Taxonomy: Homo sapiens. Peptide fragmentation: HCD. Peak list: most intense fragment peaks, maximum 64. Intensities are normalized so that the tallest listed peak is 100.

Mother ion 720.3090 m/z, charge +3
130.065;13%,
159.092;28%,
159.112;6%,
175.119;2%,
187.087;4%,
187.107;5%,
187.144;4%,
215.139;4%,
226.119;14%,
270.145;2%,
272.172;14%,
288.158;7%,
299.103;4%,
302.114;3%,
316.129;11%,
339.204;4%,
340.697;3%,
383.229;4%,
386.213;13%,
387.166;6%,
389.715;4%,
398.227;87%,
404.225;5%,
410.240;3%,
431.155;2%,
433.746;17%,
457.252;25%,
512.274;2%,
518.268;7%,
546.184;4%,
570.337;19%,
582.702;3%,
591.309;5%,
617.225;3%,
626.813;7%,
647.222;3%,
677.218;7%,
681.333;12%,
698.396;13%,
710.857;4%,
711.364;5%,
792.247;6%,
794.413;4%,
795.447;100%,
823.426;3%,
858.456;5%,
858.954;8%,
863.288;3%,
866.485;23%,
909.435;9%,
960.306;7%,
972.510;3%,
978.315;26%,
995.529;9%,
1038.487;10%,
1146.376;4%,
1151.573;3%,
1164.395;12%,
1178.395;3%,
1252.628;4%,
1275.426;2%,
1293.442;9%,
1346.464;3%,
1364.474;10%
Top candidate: WDEDMDGEWEAPQIANPR
Confidence in the match: very high
Close rivals: none in contention
Theoretical neutral mass: 2157.9062 Da; Precursor error: -0.5 ppm; Protein match: Calnexin (CANX, P27824); Stretches of unproven order: W1-D2, G7-E8
Fragment matches: 159.092: immonium W | 175.119: y1 | 226.119: internal-PQ | 272.172: y2 | 302.114: b2 | 316.129: internal-EW | 339.204: internal-PQI | 386.213: y3 | 387.166: internal-WEA | 389.715: y7-NH3++ | 398.227: y7++ | 410.240: internal-APQI | 431.155: b3 | 433.746: y8++ | 457.252: y4 | 546.184: b4 | 570.337: y5 | 591.309: y10++ | 677.218: b5 | 698.396: y6 | 792.247: b6 | 795.447: y7 | 866.485: y8 | 960.306: b8-H2O | 978.315: b8 | 995.529: y9 | 1146.376: b9-H2O | 1164.395: b9 | 1275.426: b10-H2O | 1293.442: b10 | 1346.464: b11-H2O | 1364.474: b11